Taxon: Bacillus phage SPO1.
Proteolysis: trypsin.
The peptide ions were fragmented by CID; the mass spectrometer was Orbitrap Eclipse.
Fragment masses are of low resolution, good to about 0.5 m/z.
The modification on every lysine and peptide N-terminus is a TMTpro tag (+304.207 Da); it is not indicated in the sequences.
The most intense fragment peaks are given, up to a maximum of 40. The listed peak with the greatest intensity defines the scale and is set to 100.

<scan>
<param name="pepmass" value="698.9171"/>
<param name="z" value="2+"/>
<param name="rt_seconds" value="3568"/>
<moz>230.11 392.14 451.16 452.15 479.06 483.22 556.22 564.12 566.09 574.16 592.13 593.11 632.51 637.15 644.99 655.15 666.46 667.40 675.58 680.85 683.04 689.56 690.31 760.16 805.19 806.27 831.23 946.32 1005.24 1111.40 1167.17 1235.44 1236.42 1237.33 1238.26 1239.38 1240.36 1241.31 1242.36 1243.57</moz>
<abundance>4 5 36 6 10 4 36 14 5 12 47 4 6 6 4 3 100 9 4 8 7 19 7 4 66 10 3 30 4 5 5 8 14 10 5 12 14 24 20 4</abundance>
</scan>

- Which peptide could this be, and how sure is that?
  SSIPAADK (very strong, 99%)

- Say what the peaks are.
  805.19: y5
592.13: b3
451.16: y1
946.32: b7
689.56: prec-H2O 2+
564.12: a3
574.16: b3-H2O
806.27: y5 isotope
479.06: b2
452.15: y1 isotope
637.15: y3
392.14: b1
566.09: y2
760.16: b5
593.11: b3 isotope
831.23: b6

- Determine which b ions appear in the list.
  b1, b2, b3, b5, b6 and b7.

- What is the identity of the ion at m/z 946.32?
  The ion b7 gives the peak at m/z 946.32; it corresponds to the first 7 residues (SSIPAAD), charge 1+.

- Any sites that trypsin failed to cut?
  Missed cleavages: none.